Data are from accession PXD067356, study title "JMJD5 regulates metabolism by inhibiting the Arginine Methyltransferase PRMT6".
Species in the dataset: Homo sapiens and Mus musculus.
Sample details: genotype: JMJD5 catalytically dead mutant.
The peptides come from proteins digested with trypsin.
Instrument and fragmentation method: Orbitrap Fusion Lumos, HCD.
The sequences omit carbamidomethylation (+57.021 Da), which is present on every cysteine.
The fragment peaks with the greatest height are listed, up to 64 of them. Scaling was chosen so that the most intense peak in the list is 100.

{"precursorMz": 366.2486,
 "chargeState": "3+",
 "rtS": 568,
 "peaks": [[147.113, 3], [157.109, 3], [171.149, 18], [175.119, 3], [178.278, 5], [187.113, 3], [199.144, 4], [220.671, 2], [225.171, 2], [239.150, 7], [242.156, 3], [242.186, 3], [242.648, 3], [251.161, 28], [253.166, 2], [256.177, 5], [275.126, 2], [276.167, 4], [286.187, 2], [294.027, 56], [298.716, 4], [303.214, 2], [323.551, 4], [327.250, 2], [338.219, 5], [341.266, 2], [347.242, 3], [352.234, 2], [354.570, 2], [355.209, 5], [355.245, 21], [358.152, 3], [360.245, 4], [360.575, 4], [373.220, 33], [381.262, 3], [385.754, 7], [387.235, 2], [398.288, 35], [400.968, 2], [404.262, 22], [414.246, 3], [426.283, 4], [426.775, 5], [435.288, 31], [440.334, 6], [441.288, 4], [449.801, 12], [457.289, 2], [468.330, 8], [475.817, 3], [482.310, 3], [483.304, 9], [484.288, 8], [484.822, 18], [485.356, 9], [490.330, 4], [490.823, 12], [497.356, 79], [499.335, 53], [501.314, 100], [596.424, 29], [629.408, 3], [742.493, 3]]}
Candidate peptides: {"VVRLKPTRK": 0.99}
Chemical formula: C49H93N17O11
Theoretical neutral mass: 1095.7240 Da
Precursor error: -0.1 ppm
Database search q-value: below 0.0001
Measured neutral mass: 1095.724 Da
Peak annotations:
| m/z | ion |
|---|---|
| 147.113 | y1 |
| 171.149 | a2 |
| 199.144 | b2 |
| 242.156 | y4-H2O(2+) |
| 242.186 | LK internal |
| 242.648 | y4-NH3(2+) |
| 251.161 | y4(2+) |
| 256.177 | VR internal |
| 286.187 | y2-NH3 |
| 298.716 | b5(2+) |
| 303.214 | y2 |
| 327.250 | a3 |
| 338.219 | b3-NH3 |
| 347.242 | b6(2+) |
| 355.209 | PTR internal |
| 355.245 | b3 |
| 360.245 | prec-H2O(3+) |
| 360.575 | prec-NH3(3+) |
| 387.235 | y3-NH3 |
| 398.288 | RLK internal |
| 404.262 | y3 |
| 440.334 | a4 |
| 441.288 | y7-NH3(2+) |
| 449.801 | y7(2+) |
| 468.330 | b4 |
| 475.817 | b8(2+) |
| 483.304 | y4-H2O |
| 484.288 | y4-NH3 |
| 490.330 | y8-H2O(2+) |
| 490.823 | y8-NH3(2+) |
| 497.356 | VRLK internal |
| 499.335 | y8(2+) |
| 501.314 | y4 |
| 596.424 | b5 |
| 629.408 | y5 |
| 742.493 | y6 |